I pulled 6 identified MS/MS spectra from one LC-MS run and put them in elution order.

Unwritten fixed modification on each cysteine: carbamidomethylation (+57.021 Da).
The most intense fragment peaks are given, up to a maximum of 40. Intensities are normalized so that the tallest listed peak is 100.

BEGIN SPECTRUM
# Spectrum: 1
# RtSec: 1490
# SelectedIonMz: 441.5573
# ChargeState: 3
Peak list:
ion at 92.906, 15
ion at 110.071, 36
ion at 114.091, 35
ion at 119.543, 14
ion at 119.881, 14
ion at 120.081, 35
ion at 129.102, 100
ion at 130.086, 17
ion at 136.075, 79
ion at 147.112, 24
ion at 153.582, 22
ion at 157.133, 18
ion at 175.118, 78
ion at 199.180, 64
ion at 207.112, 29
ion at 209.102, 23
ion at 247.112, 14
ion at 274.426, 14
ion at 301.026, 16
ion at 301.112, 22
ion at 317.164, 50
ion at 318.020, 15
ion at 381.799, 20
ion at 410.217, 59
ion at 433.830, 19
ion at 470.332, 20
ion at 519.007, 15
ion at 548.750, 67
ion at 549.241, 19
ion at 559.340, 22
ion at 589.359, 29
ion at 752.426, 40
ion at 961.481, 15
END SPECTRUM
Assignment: LLYANDAACRR - 90%
Mods: only the fixed ones
Species: Nitrospira moscoviensis
Matched peaks:
- 136.075: Y immonium
- 175.118: y1
- 199.180: a2
- 301.112: internal-AND
- 317.164: y5^2
- 548.750: y9^2

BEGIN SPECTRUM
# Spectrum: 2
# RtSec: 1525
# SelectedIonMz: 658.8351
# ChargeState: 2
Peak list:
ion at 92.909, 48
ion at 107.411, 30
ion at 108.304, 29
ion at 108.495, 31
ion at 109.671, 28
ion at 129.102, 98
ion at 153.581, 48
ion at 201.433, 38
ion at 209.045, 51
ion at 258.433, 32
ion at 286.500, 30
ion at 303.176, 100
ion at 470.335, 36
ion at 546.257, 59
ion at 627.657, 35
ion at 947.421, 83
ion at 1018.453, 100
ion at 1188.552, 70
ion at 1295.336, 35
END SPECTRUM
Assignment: KGLASWQQDGAR - 90%
Mods: none
Species: Nitrospira moscoviensis
Matched peaks:
- 303.176: y3
- 546.257: y5
- 947.421: y8
- 1018.453: y9

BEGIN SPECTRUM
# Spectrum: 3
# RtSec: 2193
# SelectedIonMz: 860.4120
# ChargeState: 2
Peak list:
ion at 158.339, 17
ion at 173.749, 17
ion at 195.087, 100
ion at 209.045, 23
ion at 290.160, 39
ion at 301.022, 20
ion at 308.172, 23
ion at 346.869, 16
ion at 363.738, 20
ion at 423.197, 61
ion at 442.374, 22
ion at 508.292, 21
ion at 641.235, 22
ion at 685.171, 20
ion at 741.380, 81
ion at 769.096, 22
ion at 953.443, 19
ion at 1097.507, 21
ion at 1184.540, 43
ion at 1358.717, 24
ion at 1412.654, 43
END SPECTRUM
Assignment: HGIDLSGSPDHMQAVR - 90%
Mods: none
Species: Nitrospira moscoviensis
Matched peaks:
- 195.087: b2
- 290.160: b3-H2O
- 308.172: b3
- 423.197: b4
- 741.380: y6
- 1097.507: y10
- 1184.540: y11
- 1412.654: y13

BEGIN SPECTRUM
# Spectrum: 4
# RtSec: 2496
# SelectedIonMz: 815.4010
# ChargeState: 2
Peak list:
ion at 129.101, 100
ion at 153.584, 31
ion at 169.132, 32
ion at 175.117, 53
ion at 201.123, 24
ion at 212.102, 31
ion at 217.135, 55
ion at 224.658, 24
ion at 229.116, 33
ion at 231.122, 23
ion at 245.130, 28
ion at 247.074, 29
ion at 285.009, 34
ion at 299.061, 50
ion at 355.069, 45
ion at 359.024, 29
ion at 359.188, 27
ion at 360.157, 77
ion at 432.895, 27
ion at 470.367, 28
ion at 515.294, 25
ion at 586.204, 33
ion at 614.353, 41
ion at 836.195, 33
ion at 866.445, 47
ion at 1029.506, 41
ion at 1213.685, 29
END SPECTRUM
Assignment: LMDLQYHDVRPDK - 99%
Mods: none
Species: Nitrospira moscoviensis
Matched peaks:
- 129.101: y1-H2O
- 217.135: a2
- 245.130: b2
- 359.188: y3
- 360.157: b3
- 515.294: y4
- 614.353: y5
- 866.445: y7
- 1029.506: y8

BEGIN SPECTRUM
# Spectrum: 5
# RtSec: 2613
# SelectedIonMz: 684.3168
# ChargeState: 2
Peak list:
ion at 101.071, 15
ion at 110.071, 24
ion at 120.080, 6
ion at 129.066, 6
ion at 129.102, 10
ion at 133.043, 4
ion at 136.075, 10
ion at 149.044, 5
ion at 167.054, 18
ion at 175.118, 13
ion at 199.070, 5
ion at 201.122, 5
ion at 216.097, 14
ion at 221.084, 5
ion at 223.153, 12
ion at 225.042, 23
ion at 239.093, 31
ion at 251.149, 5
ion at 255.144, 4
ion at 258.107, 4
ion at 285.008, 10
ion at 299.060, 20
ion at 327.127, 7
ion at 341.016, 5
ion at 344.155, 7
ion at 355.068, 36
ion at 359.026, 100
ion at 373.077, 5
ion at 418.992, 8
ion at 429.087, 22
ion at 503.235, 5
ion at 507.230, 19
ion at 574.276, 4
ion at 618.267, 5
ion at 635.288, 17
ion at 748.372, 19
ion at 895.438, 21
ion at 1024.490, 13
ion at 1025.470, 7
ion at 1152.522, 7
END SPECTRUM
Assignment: TNQEFLQSMNR - 99%
Mods: none
Species: Nitrospira moscoviensis
Matched peaks:
- 101.071: Q immonium
- 120.080: F immonium
- 175.118: y1
- 199.070: b2-NH3
- 216.097: b2
- 327.127: b3-NH3
- 344.155: b3
- 507.230: y4
- 618.267: y5-NH3
- 635.288: y5
- 748.372: y6
- 895.438: y7
- 1024.490: y8

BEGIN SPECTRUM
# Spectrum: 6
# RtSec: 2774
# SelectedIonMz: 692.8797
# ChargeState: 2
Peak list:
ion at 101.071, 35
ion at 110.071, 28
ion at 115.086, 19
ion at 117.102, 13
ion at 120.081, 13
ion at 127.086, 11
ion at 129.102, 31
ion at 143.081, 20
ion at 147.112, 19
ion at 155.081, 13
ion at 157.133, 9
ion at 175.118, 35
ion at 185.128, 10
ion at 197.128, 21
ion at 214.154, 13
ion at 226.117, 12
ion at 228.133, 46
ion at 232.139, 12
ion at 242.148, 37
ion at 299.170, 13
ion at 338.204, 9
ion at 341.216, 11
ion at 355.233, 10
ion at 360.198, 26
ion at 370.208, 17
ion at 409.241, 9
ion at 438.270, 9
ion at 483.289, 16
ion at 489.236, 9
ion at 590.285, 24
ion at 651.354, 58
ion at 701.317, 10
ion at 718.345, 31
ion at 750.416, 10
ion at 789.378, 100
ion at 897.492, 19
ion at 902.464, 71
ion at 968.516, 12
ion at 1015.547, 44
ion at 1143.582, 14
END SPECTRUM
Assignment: AAVQLLAQTEGAGR - 99%
Mods: none
Species: Nitrospira moscoviensis
Matched peaks:
- 101.071: Q immonium
- 115.086: a2
- 143.081: b2
- 157.133: internal-LA-CO
- 175.118: y1
- 185.128: internal-LA
- 214.154: a3
- 228.133: internal-VQ
- 232.139: y2
- 242.148: b3
- 299.170: internal-AVQ
- 341.216: internal-VQL
- 355.233: internal-QLL
- 360.198: y4
- 370.208: b4
- 483.289: b5
- 489.236: y5
- 590.285: y6
- 701.317: y7-NH3
- 718.345: y7
- 789.378: y8
- 902.464: y9
- 1015.547: y10

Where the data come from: Species: Nitrospira moscoviensis. Sample conditions: run type: fraction series; strain: M-1; genome: NZ_CP011801.1; material: cells; medium: NOB mineral salts medium with nitrite; setting: membrane bioreactor, steady state; extract: soluble protein fraction, high pH reversed-phase fractionated; fraction: high pH fraction 4. Protease used: trypsin. MS used: Q Exactive.